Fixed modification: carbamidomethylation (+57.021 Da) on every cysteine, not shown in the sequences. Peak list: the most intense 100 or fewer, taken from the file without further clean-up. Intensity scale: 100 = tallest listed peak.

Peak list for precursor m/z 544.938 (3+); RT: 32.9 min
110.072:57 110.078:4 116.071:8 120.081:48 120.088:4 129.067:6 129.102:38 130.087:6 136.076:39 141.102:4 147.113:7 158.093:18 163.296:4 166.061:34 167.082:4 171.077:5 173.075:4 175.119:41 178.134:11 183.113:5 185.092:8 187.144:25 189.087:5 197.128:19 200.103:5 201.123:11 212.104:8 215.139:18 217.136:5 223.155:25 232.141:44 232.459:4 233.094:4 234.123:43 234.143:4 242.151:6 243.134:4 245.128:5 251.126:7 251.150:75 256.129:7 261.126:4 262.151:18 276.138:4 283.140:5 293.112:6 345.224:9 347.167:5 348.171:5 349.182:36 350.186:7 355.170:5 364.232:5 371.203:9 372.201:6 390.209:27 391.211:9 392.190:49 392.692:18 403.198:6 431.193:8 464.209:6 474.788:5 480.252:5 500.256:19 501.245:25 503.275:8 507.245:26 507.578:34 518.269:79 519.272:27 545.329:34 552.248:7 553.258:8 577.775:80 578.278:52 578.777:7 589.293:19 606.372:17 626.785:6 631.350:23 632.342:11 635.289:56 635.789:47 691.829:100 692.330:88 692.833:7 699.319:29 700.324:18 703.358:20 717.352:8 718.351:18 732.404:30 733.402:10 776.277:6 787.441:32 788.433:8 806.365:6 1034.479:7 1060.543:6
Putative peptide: IHLDLEEYRN[+0.9840]SSR (99%)
Formula: C69H109N21O25
Intensity explained: 45%
Source protein: Beta-Ala-His dipeptidase (CNDP1, Q96KN2)
Location: 313-325
Species: Homo sapiens
Precursor neutral mass: 1631.792 Da
Order not shown by the fragments: I1-H2, L5-E7
Ion assignments:
  175.119 y1
  262.151 y2
  349.182 y3
  464.209 y4
  392.190 y6 2+
  577.775 y9 2+
  635.289 y10 2+
  691.829 y11 2+
  251.150 b2
  364.232 b3
  507.245 b8 2+
  158.093 y1-NH3
  223.155 a2
  110.072 Imm-H
  136.076 Imm-Y
  350.186 y3 isotope
  392.692 y6 2+ isotope
  578.278 y9 2+ isotope
  578.777 y9 2+ 2nd isotope
  635.789 y10 2+ isotope
  692.330 y11 2+ isotope
  692.833 y11 2+ 2nd isotope

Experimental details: Organism(s): Homo sapiens. Spectra were acquired by HCD fragmentation.